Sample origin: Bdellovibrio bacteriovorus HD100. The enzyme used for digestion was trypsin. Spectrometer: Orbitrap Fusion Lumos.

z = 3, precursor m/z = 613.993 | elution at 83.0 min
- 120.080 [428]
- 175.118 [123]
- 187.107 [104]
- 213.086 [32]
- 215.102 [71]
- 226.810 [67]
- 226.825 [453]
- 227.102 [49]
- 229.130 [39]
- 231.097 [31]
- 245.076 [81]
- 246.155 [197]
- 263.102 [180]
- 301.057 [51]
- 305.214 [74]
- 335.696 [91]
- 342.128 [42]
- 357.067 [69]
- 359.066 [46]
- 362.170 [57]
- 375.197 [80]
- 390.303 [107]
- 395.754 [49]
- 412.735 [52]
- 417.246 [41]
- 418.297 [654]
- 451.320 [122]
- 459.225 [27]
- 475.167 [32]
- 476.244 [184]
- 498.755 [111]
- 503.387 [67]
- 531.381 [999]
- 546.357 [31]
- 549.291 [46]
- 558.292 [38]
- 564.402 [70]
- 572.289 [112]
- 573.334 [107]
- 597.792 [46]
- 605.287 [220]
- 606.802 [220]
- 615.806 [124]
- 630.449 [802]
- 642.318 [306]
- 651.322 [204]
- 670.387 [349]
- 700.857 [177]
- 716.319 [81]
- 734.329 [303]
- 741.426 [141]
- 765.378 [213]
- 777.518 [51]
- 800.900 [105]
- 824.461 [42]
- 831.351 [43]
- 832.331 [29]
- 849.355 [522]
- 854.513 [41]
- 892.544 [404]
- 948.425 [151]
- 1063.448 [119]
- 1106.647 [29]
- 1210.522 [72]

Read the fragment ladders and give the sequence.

The precursor m/z of 613.993 at charge 3+ translates to a neutral mass of 1838.957 Da.

y series from the C-terminal end, starting value H2O + H+ (19.018):
y1 175.118: +156.100 = R
y2 246.155: +71.037 = A
y3 375.197: +129.042 = E
y4 476.244: +101.047 = T
y5 605.287: +129.043 = E
y6 734.329: +129.042 = E
y7 849.355: +115.026 = D
y8 948.425: +99.070 = V
y9 1063.448: +115.023 = D
y10 1210.522: +147.074 = F
Mass difference, last y ion to MH+: 629.44 = a gap, left open

Start at 1.007 (a proton) and follow the b series from the N-terminus:
b1 418.297: +417.290 = L/I with the terminal +304.21
b2 531.381: +113.084 = L/I
b3 630.449: +99.068 = V
b4 777.518: +147.069 = F
b5 892.544: +115.026 = D
b7 1106.647: +214.103 = maybe D + V; order not shown

Calculated mass 1838.959 Da; matched peptide [TMTpro]-LIVFDVDEETEAR. The masses do not tell L from I, so that choice is not read from the ladders.

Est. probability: 0.99
Assigned peaks:
| m/z | ion |
|---|---|
| 120.08 | imm F |
| 175.12 | y1 |
| 187.11 | int. DV-CO |
| 213.09 | int. ET-H2O |
| 215.10 | int. DV |
| 229.13 | y2-NH3 |
| 231.10 | int. ET |
| 245.08 | int. DE |
| 246.16 | y2 |
| 263.10 | int. FD |
| 305.21 | cleaved tag |
| 362.17 | int. VFD |
| 375.20 | y3 |
| 390.30 | a1 |
| 418.30 | b1 |
| 475.17 | int. DEET |
| 476.24 | y4 |
| 503.39 | a2 |
| 531.38 | b2 |
| 605.29 | y5 |
| 630.45 | b3 |
| 716.32 | y6-H2O |
| 734.33 | y6 |
| 777.52 | b4 |
| 831.35 | y7-H2O |
| 832.33 | y7-NH3 |
| 849.36 | y7 |
| 892.54 | b5 |
| 948.43 | y8 |
| 1063.45 | y9 |
| 1106.65 | b7 |
| 1210.52 | y10 |